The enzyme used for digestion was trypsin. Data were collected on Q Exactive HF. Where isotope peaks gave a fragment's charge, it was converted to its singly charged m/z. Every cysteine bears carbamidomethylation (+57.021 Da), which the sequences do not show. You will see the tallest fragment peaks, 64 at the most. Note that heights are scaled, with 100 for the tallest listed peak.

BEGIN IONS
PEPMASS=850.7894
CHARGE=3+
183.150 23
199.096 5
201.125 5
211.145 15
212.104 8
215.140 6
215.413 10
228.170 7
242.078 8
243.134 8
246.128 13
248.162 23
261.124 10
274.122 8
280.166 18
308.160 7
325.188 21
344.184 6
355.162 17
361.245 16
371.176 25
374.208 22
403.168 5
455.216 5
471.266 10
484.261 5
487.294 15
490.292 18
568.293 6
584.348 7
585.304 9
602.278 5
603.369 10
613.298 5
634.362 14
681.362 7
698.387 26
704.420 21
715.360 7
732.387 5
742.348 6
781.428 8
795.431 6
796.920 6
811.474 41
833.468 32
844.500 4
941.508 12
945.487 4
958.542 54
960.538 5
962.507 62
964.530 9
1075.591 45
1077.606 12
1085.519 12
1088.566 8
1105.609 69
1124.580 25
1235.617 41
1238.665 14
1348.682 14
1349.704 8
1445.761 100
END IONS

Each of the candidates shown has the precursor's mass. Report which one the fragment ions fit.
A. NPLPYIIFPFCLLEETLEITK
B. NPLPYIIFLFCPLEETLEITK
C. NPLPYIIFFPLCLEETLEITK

Candidate C, NPLPYIIFFPLCLEETLEITK.

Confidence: 99%
Identified fragments: 183.15 internal PL-CO, 211.15 internal PL, 212.10 b2, 215.14 internal TL, 243.13 internal LE, 246.13 internal LC-CO, 248.16 y2, 261.12 internal PY, 274.12 internal LC, 308.16 b3-NH3, 325.19 b3, 344.18 internal ETL, 361.25 y3, 371.18 internal PLC, 374.21 internal LPY, 403.17 internal CLE, 484.26 internal PLCL, 487.29 internal LPYI, 490.29 y4, 584.35 internal PLPYI, 585.30 b5, 603.37 y5, 634.36 internal PYIIF, 681.36 b6-NH3, 698.39 b6, 704.42 y6, 742.35 internal PLCLEE, 781.43 internal PYIIFF, 796.92 y13 2+, 811.47 b7, 833.47 y7, 941.51 b8-NH3, 945.49 y8-NH3, 958.54 b8, 962.51 y8, 1075.59 y9, 1105.61 b9, 1235.62 y10, 1445.76 y12